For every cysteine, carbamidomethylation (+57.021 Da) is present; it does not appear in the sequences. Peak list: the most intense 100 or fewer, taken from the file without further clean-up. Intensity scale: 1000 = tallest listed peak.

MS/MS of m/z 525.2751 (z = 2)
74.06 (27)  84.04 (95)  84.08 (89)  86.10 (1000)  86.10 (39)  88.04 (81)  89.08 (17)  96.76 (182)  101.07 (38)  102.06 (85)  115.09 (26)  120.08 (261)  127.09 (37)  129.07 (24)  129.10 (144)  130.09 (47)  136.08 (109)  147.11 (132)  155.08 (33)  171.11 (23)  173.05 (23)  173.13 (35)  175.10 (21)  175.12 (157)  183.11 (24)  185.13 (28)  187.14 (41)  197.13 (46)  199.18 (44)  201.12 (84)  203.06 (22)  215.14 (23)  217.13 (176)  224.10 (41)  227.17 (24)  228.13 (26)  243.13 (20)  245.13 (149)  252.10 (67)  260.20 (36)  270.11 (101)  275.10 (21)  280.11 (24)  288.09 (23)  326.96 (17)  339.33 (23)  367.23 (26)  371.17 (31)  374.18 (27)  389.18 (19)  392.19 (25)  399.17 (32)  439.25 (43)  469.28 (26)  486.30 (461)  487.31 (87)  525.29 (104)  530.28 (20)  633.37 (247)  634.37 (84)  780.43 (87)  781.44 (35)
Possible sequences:
#1 DGPFFPTLR (0.98)
Molecular formula: C50H72N12O13
Theoretical neutral mass: 1048.5342 Da
Precursor error: +1.4 ppm
Explained intensity: 61%
Bonds covered: 5 of 8
Annotation:
m/z 175.12: y(1)
m/z 486.30: y(4)
m/z 633.37: y(5)
m/z 439.25: y(7)^2
m/z 173.05: b(2)
m/z 270.11: b(3)
m/z 469.28: y(4)-NH3
m/z 252.10: b(3)-H2O
m/z 399.17: b(4)-H2O
m/z 88.04: a(1)
m/z 127.09: int GP-CO
m/z 155.08: int GP
m/z 187.14: int TL-CO
m/z 197.13: int TL-H2O
m/z 215.14: int TL
m/z 217.13: int PF-CO
m/z 245.13: int PF
m/z 74.06: imm(T)
m/z 86.10: imm(L/I)
m/z 120.08: imm(F)
m/z 487.31: y(4)+i

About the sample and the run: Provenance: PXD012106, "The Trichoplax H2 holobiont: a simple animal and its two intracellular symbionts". The sample derives from Trichoplax sp. H2. Sample conditions: material: whole animals. Enzyme used for proteolysis: trypsin. The spectra come from Q Exactive, and fragmentation was by HCD.